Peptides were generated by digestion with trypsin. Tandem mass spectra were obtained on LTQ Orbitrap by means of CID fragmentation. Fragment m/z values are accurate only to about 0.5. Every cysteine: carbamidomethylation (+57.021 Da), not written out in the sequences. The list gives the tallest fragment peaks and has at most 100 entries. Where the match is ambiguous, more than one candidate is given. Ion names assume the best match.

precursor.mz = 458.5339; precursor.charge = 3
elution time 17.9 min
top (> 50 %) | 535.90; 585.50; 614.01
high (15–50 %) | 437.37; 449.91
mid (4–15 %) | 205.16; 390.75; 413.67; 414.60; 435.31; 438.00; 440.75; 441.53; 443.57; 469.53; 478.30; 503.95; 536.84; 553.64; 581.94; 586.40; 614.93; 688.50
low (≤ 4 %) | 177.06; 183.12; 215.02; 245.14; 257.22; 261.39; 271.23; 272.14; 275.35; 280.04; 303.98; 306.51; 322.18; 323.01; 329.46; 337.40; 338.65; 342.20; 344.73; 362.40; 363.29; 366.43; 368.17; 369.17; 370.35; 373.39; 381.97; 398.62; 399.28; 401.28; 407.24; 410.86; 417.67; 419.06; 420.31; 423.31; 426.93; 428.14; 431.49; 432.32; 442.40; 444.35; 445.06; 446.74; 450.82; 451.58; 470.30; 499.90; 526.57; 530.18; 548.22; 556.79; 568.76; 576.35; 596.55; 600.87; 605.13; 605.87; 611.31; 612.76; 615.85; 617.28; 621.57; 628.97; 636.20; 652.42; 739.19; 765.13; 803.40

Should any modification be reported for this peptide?
Yes - oxidation on M8.

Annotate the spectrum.
611.31 (y(4)) | 413.67 (y(6)++) | 478.30 (y(7)++) | 585.50 (y(9)++) | 614.01 (y(10)++) | 205.16 (b(2)) | 419.06 (b(4)) | 401.28 (b(4)-H2O) | 535.90 (y(8)++ or b(9)++)

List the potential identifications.
FGVDESKM(ox)CER
Match confidence: 99%

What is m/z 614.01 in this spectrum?
The peak at m/z 614.01 belongs to y(10)++, i.e. the last 10 residues (GVDESKMCER), charge 2+.